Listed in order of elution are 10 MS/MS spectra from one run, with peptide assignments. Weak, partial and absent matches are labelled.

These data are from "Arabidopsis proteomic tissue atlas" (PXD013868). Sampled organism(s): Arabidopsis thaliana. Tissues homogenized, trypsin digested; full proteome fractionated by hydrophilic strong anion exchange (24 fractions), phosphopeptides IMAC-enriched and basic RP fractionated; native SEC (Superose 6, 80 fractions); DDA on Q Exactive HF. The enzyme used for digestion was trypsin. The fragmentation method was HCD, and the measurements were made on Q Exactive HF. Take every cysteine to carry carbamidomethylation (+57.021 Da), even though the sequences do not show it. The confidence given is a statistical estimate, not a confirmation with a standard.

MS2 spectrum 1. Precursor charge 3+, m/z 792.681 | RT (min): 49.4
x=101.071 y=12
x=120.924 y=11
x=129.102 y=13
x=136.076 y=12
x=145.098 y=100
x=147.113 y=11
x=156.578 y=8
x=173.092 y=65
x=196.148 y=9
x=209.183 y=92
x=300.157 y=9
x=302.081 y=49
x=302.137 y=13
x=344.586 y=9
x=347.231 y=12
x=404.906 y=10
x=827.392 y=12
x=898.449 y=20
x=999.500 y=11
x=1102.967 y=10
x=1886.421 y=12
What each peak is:
* 147.113 = y1
* 347.231 = y3
* 898.449 = y8
* 999.500 = y9
* 173.092 = b2
* 302.137 = b3
* 129.102 = y1-H2O
* 145.098 = a2
* 101.071 = Q immonium
* 136.076 = Y immonium
Match: TAEEM[+15.9949]EQHYQNTSSVDYSLK - 0.90
Modifications: oxidation on M5
Formula: C99H150N26O40S
Theoretical neutral mass: 2375.0223 Da
Backbone bonds with an ion: 6 of 19
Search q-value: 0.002
Precursor neutral mass: 2375.021 Da

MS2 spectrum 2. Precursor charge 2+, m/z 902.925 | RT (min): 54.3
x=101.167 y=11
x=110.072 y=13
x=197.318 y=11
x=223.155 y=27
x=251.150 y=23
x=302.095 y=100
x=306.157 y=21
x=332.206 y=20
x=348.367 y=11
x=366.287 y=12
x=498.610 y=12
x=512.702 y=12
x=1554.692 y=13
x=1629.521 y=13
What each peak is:
* 306.157 = y2
* 1554.692 = y13
* 251.150 = b2
* 332.206 = b3-H2O
* 223.155 = a2
* 110.072 = H immonium
Match: HIVQLYSYHGGEDMR - 0.60; alternatively anything else - 0.40
Precursor neutral mass: 1803.835 Da

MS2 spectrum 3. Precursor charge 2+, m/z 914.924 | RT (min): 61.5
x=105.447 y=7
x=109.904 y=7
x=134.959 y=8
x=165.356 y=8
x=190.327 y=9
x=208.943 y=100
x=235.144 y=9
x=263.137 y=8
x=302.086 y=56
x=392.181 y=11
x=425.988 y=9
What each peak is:
* 263.137 = b2
* 392.181 = b3
* 235.144 = a2
Match: YVEWSANM[+15.9949]LDEEAKK - 0.60; alternatively anything else - 0.40
Precursor neutral mass: 1827.833 Da

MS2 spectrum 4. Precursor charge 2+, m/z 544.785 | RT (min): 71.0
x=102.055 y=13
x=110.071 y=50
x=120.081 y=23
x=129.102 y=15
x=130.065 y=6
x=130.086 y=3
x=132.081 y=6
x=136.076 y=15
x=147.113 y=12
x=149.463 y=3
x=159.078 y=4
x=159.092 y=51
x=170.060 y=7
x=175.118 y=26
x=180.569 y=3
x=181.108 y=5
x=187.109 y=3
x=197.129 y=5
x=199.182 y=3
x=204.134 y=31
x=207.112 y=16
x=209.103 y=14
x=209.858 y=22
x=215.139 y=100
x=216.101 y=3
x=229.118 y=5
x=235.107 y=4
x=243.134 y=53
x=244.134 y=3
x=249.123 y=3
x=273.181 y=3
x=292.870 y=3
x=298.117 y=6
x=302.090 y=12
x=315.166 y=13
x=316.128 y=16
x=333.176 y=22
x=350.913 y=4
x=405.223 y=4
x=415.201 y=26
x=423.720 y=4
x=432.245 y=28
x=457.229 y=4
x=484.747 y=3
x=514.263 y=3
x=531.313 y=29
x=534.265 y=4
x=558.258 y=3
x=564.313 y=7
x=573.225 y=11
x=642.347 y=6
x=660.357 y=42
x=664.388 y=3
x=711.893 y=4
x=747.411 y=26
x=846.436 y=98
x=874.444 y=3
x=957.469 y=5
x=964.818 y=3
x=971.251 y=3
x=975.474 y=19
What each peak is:
* 147.113 = y1
* 204.134 = y2
* 333.176 = y3
* 432.245 = y4
* 531.313 = y5
* 660.357 = y6
* 846.436 = y7
* 423.720 = y7^2+
* 975.474 = y8
* 243.134 = b2
* 558.258 = b4
* 129.102 = y1-H2O
* 130.086 = y1-NH3
* 187.109 = y2-NH3
* 315.166 = y3-H2O
* 642.347 = y6-H2O
* 957.469 = y8-H2O
* 215.139 = a2
* 229.118 = EV internal
* 298.117 = EW-H2O internal
* 316.128 = EW internal
* 457.229 = EVVE internal
* 514.263 = WEVV internal
* 102.055 = E immonium
* 159.092 = W immonium
Match: LEWEVVEGK - 0.99
Modifications: none
Formula: C50H77N11O16
Theoretical neutral mass: 1087.5550 Da
Backbone bonds with an ion: 8 of 8
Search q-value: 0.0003
Precursor neutral mass: 1087.555 Da

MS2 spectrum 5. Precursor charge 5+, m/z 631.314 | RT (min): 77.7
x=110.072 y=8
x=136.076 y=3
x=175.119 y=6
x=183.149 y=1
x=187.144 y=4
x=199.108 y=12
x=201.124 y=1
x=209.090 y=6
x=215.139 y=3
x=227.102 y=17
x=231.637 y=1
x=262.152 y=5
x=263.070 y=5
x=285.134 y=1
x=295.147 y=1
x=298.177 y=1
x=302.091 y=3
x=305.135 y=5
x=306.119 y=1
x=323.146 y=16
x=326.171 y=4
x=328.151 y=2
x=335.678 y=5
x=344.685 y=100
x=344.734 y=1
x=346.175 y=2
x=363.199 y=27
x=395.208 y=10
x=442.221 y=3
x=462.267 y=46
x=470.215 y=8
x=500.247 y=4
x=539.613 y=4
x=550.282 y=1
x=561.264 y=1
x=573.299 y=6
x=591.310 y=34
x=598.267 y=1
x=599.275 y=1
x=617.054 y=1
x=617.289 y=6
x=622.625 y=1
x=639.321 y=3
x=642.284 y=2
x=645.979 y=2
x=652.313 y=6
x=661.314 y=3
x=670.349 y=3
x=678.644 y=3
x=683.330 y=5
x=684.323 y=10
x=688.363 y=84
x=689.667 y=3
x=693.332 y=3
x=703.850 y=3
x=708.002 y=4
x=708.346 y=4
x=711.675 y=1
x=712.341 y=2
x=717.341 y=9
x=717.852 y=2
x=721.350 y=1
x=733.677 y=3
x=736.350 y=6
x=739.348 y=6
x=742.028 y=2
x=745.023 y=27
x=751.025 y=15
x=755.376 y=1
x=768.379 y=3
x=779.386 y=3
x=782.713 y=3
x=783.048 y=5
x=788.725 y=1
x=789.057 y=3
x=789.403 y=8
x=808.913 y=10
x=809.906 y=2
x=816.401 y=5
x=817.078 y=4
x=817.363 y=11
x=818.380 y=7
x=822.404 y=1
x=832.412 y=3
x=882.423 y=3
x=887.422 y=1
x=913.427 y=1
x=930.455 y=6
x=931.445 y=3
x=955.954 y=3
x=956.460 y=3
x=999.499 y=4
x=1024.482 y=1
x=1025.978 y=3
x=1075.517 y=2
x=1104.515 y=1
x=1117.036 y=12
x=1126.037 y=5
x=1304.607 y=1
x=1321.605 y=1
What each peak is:
* 175.119 = y1
* 262.152 = y2
* 363.199 = y3
* 462.267 = y4
* 231.637 = y4^2+
* 591.310 = y5
* 688.363 = y6
* 344.685 = y6^2+
* 789.403 = y7
* 395.208 = y7^2+
* 323.146 = b3
* 470.215 = b4
* 617.289 = b5
* 817.363 = b7
* 930.455 = b8
* 693.332 = b12^2+
* 500.247 = b13^3+
* 645.979 = b16^3+
* 1025.978 = b17^2+
* 684.323 = b17^3+
* 1075.517 = b18^2+
* 717.341 = b18^3+
* 1126.037 = b19^2+
* 751.025 = b19^3+
* 788.725 = b20^3+
* 822.404 = b21^3+
* 346.175 = y3-NH3
* 573.299 = y5-H2O
* 670.349 = y6-H2O
* 335.678 = y6-H2O^2+
* 305.135 = b3-H2O
* 306.119 = b3-NH3
* 599.275 = b5-H2O
* 913.427 = b8-NH3
* 1117.036 = b19-H2O^2+
* 295.147 = a3
* 442.221 = a4
* 187.144 = TI-CO internal
* 199.108 = TP internal
* 201.124 = VT internal
* 215.139 = TI internal
* 227.102 = PE internal
* 285.134 = HF internal
* 326.171 = LPD internal
* 328.151 = TPE internal
* 110.072 = H immonium
* 136.076 = Y immonium
* 789.057 = b20^3+ iso1
Match: ANHFFAELPDKDLHHYDVTITPEVTSR - 0.99
Modifications: none
Formula: C142H210N38O44
Theoretical neutral mass: 3151.5363 Da
Backbone bonds with an ion: 18 of 26
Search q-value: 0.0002
Precursor neutral mass: 3151.534 Da

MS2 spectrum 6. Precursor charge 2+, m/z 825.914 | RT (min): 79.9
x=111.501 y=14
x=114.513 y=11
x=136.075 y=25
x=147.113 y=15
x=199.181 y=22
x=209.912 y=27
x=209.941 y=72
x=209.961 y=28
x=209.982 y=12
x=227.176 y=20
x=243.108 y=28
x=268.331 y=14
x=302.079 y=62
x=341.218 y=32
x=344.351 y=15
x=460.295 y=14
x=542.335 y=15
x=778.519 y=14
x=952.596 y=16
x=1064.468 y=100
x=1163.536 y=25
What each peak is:
* 147.113 = y1
* 1064.468 = y9
* 1163.536 = y10
* 227.176 = b2
* 341.218 = b3
* 199.181 = a2
Match: LLNFVSEEQLDESK - 0.90
Modifications: none
Formula: C72H115N17O27
Theoretical neutral mass: 1649.8148 Da
Backbone bonds with an ion: 5 of 13
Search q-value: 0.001
Precursor neutral mass: 1649.813 Da

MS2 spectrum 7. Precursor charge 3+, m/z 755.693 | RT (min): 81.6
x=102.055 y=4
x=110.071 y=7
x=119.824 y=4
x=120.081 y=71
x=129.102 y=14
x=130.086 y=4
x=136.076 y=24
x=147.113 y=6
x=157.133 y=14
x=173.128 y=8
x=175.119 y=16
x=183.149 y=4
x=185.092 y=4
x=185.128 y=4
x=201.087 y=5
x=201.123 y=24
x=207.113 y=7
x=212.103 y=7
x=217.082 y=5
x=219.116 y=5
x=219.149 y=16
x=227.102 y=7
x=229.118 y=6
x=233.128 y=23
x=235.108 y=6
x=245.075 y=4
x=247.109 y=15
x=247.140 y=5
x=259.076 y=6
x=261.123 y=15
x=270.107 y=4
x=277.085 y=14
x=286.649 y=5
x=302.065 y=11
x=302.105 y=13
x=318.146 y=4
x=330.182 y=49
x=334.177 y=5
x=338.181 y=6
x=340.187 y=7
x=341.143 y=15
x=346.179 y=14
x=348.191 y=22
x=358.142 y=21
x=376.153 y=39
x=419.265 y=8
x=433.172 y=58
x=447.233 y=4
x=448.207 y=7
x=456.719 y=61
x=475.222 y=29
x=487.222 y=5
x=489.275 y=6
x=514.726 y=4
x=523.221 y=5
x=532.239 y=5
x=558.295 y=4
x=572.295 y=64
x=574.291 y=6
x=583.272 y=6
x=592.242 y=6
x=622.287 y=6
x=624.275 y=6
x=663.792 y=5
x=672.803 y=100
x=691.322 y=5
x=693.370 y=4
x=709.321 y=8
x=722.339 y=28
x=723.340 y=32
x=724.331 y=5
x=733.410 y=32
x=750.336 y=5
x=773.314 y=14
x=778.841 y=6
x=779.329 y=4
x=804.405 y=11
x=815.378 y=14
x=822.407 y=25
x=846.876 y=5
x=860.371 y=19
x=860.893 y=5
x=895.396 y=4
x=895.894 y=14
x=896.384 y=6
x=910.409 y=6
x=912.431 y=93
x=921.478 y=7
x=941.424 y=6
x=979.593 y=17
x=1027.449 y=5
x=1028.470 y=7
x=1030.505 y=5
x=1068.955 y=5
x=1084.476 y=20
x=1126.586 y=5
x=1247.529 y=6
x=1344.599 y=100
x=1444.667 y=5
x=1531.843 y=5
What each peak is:
* 175.119 = y1
* 338.181 = y2
* 572.295 = y4
* 286.649 = y4^2+
* 815.378 = y6
* 912.431 = y7
* 456.719 = y7^2+
* 1027.449 = y8
* 1084.476 = y9
* 1247.529 = y10
* 624.275 = y10^2+
* 1344.599 = y11
* 672.803 = y11^2+
* 722.339 = y12^2+
* 201.123 = b2
* 348.191 = b3
* 723.340 = b6
* 822.407 = b7
* 921.478 = b8
* 895.396 = y7-NH3
* 448.207 = y7-NH3^2+
* 663.792 = y11-H2O^2+
* 330.182 = b3-H2O
* 558.295 = b5-H2O
* 804.405 = b7-H2O
* 173.128 = a2
* 207.113 = SF-CO internal
* 212.103 = PN internal
* 219.116 = M[+15.9949]V-CO internal
* 227.102 = EP internal
* 229.118 = VE internal
* 233.128 = PY-CO internal
* 235.108 = SF internal
* 247.109 = M[+15.9949]V internal
* 259.076 = EM[+15.9949]-H2O internal
* 261.123 = PY internal
* 270.107 = GDP internal
* 277.085 = EM[+15.9949] internal
* 318.146 = PYG internal
* 334.177 = SFV internal
* 341.143 = PNE internal
* 346.179 = M[+15.9949]VV internal
* 358.142 = VEM[+15.9949]-H2O internal
* 376.153 = VEM[+15.9949] internal
* 433.172 = PYGD internal
* 475.222 = VEM[+15.9949]V internal
* 523.221 = FVEM[+15.9949] internal
* 102.055 = E immonium
* 110.071 = H immonium
* 120.081 = F immonium
* 136.076 = Y immonium
Match: LSFVEM[+15.9949]VVPYGDPNEPHYR - 0.99
Modifications: oxidation on M6
Formula: C103H149N25O31S
Theoretical neutral mass: 2264.0572 Da
Backbone bonds with an ion: 13 of 18
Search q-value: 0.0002
Precursor neutral mass: 2264.057 Da

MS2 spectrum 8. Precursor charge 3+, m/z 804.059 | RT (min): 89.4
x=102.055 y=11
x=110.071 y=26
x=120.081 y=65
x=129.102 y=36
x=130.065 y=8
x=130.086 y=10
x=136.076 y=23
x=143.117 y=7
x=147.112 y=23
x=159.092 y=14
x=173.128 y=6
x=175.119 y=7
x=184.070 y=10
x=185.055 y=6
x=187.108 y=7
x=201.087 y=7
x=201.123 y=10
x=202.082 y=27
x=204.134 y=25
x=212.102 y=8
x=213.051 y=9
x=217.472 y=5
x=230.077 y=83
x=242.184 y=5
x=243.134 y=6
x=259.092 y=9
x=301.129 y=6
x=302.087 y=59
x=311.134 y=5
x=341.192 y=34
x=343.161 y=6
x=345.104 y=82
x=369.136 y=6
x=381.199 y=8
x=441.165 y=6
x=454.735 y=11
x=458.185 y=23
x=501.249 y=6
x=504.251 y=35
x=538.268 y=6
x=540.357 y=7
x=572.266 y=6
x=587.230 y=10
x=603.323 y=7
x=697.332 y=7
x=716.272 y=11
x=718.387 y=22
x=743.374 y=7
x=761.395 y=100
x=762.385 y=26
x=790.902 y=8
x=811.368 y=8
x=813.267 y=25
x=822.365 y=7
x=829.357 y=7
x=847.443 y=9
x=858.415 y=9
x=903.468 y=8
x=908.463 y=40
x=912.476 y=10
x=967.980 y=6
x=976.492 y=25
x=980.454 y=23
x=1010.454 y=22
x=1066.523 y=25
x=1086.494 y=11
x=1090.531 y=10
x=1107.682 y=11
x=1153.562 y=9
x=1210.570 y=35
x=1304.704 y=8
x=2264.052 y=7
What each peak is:
* 147.112 = y1
* 204.134 = y2
* 341.192 = y3
* 504.251 = y4
* 603.323 = y5
* 761.395 = y7
* 381.199 = y7^2+
* 908.463 = y8
* 454.735 = y8^2+
* 1066.523 = y10
* 1153.562 = y11
* 1210.570 = y12
* 790.902 = y15^2+
* 847.443 = y16^2+
* 976.492 = y18^2+
* 1090.531 = y20^2+
* 230.077 = b2
* 345.104 = b3
* 458.185 = b4
* 587.230 = b5
* 716.272 = b6
* 829.357 = b7
* 1086.494 = b9
* 129.102 = y1-H2O
* 130.086 = y1-NH3
* 187.108 = y2-NH3
* 743.374 = y7-H2O
* 903.468 = y17-NH3^2+
* 967.980 = y18-NH3^2+
* 213.051 = b2-NH3
* 441.165 = b4-NH3
* 202.082 = a2
* 173.128 = TV-CO internal
* 201.123 = TV internal
* 242.184 = LK internal
* 243.134 = LE internal
* 259.092 = EE internal
* 301.129 = YH internal
* 102.055 = E immonium
* 110.071 = H immonium
* 120.081 = F immonium
* 136.076 = Y immonium
Match: NDDLEELKELGSGTFGTVYHGK with an M+1 precursor - 0.90
Modifications: none
Formula: C105H161N27O38
Theoretical neutral mass: 2408.1496 Da
Backbone bonds with an ion: 17 of 21
Precursor neutral mass: 2409.155 Da (M+1 peak)

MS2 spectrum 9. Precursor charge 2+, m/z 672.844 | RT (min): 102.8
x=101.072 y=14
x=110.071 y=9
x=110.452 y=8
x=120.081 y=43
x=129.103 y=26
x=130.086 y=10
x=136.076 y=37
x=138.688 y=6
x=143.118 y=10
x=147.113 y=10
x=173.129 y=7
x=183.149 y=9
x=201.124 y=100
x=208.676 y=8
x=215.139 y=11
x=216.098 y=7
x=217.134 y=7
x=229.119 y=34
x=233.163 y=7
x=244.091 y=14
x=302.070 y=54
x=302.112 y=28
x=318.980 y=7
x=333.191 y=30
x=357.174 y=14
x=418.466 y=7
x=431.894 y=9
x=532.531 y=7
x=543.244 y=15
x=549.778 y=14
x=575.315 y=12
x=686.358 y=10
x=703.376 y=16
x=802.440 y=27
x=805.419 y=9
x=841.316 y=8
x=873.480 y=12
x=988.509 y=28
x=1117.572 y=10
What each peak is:
* 147.113 = y1
* 333.191 = y2
* 575.315 = y4
* 703.376 = y5
* 802.440 = y6
* 873.480 = y7
* 988.509 = y8
* 229.119 = b2
* 357.174 = b3
* 543.244 = b5
* 129.103 = y1-H2O
* 130.086 = y1-NH3
* 686.358 = y5-NH3
* 549.778 = y9-H2O^2+
* 201.124 = a2
* 216.098 = QD-CO internal
* 244.091 = QD internal
* 101.072 = Q immonium
Match: DLQDAVQELWK - 0.99
Modifications: none
Formula: C60H93N15O20
Theoretical neutral mass: 1343.6721 Da
Backbone bonds with an ion: 8 of 10
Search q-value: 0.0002
Precursor neutral mass: 1343.673 Da

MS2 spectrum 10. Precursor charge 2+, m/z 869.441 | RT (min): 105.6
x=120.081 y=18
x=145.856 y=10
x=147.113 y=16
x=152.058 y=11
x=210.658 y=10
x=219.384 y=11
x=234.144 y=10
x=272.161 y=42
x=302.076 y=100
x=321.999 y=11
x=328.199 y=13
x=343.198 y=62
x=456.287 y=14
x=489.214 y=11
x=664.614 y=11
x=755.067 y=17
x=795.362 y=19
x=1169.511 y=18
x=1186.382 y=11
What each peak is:
* 147.113 = y1
* 234.144 = y2
* 795.362 = y7
* 1169.511 = y10
* 272.161 = b3
* 343.198 = b4
* 456.287 = b5
Match: SALAILM[+15.9949]NLGM[+15.9949]IDESK - 0.90
Modifications: oxidation on M7 and oxidation on M11
Formula: C73H128N18O26S2
Theoretical neutral mass: 1736.8689 Da
Backbone bonds with an ion: 7 of 15
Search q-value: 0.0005
Precursor neutral mass: 1736.867 Da